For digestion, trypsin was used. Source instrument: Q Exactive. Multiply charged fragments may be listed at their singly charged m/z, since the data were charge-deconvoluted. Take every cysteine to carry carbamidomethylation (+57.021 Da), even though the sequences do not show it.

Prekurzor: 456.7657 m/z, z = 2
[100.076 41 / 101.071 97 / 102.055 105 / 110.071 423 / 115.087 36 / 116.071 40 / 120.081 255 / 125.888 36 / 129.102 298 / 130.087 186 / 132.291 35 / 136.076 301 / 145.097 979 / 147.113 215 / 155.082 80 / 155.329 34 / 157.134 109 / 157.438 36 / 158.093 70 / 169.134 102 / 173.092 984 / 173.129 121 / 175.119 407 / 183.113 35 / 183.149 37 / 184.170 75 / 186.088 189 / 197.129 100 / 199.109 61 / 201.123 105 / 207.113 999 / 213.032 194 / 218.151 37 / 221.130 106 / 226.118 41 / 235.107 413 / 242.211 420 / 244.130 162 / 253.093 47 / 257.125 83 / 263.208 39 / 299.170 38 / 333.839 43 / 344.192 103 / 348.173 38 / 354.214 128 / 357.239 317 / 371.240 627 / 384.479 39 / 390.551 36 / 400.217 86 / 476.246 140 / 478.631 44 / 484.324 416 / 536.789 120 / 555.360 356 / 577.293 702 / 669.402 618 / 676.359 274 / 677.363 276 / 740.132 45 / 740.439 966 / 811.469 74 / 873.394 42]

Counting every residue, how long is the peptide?
It has 9 residues.

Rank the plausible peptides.
TAANALPVR
Certainty: almost certain
Next best: none in contention

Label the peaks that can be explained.
| m/z | ion |
|---|---|
| 145.097 | a2 |
| 155.082 | b2-H2O |
| 158.093 | y1-NH3 |
| 169.134 | internal PV-CO |
| 173.092 | b2 |
| 175.119 | y1 |
| 186.088 | internal AN |
| 197.129 | internal PV |
| 226.118 | b3-H2O |
| 244.130 | b3 |
| 257.125 | internal AAN |
| 299.170 | internal NAL |
| 354.214 | y3-NH3 |
| 371.240 | y3 |
| 484.324 | y4 |
| 555.360 | y5 |
| 669.402 | y6 |
| 740.439 | y7 |
| 811.469 | y8 |

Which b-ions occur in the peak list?
b2 and b3.

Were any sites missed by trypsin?
Count: 0.

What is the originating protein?
Vitellogenin 6 precursor (vtg6, A0A8M1NG90), residues 516 to 524; it is shared, with other genes numbering 1.

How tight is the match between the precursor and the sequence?
The error is -2.2 ppm relative to the theoretical m/z of 456.7667.